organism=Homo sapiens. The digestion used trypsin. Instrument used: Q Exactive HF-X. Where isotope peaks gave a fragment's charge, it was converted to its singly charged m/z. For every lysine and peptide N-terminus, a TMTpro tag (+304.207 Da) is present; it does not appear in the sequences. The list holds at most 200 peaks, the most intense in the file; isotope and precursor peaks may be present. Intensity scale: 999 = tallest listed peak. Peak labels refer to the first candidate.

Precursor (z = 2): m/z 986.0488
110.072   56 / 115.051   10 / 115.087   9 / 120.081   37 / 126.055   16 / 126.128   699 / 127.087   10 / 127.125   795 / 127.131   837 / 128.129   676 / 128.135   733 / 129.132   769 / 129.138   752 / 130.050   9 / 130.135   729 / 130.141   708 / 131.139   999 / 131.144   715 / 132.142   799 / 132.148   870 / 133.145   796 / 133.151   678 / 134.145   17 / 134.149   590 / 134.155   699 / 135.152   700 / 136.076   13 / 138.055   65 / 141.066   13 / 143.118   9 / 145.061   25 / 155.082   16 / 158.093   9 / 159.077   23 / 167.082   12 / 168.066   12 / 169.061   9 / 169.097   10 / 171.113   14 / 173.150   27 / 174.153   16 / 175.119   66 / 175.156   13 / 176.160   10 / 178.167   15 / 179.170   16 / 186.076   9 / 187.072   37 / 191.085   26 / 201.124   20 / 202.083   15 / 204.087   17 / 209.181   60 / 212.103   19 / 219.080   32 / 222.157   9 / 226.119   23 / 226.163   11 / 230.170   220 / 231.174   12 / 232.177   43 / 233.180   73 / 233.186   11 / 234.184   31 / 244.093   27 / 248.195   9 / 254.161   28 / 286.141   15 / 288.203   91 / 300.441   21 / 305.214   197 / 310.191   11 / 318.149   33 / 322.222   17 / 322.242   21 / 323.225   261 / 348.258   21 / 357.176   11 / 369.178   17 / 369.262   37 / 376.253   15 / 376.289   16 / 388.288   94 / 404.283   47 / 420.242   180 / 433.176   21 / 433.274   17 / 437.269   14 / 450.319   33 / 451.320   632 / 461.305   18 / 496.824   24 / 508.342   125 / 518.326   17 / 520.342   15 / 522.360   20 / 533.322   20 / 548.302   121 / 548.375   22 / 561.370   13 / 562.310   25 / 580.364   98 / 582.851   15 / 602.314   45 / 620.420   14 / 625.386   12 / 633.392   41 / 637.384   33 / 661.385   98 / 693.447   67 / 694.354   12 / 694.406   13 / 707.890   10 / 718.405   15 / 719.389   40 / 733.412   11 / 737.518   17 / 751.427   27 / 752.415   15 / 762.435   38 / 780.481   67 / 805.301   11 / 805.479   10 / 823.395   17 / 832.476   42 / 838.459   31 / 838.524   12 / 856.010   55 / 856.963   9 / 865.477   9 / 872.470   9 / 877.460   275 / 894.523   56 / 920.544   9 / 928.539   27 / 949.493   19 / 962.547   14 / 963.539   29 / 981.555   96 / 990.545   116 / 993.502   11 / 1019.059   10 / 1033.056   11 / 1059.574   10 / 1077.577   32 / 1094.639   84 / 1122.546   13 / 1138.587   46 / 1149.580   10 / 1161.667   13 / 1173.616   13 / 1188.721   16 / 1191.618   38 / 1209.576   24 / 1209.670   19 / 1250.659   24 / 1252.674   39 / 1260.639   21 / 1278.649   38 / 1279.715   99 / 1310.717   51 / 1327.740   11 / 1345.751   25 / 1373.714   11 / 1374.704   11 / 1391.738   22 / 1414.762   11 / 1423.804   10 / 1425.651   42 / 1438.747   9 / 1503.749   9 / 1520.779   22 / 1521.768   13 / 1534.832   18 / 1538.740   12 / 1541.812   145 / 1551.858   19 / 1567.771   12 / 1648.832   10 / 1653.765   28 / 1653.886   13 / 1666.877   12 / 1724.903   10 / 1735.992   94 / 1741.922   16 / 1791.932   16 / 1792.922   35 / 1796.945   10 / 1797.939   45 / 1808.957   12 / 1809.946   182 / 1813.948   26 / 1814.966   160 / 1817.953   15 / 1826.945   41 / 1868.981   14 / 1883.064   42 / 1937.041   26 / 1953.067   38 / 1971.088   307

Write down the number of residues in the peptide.
Length: 12 residues.

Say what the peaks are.
y1 +K at 451.320 | y2 +E at 580.364 | y3 +L at 693.447 | y4 +S at 780.481 | y5 +N at 894.523 | y6 +S at 981.555 | y7 +L at 1094.639 | y8 +D at 1209.670 | y9 +T at 1310.717 | y10 +L at 1423.804 | y11 +Q at 1551.858 | b1 +D at 420.242 | b2 +Q at 548.302 | b3 +L at 661.385 | b4 +T at 762.435 | b5 +D at 877.460 | b6 +L at 990.545 | b7 +S at 1077.577 | b8 +N at 1191.618 | b9 +S at 1278.649 | b10 +L at 1391.738 | b11 +E at 1520.779 | y6-H2O at 963.539 | y11-NH3 at 1534.832 | b7-H2O at 1059.574 | b8-H2O at 1173.616 | b9-H2O at 1260.639 | b10-H2O at 1373.714 | b10-NH3 at 1374.704 | b11-NH3 at 1503.749 | a3 at 633.392 | a6 at 962.547 | a9 at 1250.659 | parent at 1971.088 | tag ion at 305.214 | reporter ion at 126.128 | reporter ion at 127.125 | reporter ion at 127.131 | reporter ion at 128.129 | reporter ion at 128.135 | reporter ion at 129.132 | reporter ion at 129.138 | reporter ion at 130.135 | reporter ion at 130.141 | reporter ion at 131.139 | reporter ion at 131.144 | reporter ion at 132.142 | reporter ion at 132.148 | reporter ion at 133.145 | reporter ion at 133.151 | reporter ion at 134.145 | reporter ion at 134.149 | reporter ion at 134.155 | reporter ion at 135.152

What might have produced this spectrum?
1. DQLTDLSNSLEK | confident, 99%

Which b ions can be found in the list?
b1, b2, b3, b4, b5, b6, b7, b8, b9, b10 and b11.

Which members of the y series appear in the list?
y1, y2, y3, y4, y5, y6, y7, y8, y9, y10 and y11.

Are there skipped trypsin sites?
There are none.

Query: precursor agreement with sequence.
Referenced to the computed m/z of 986.0481, the error is +0.7 ppm.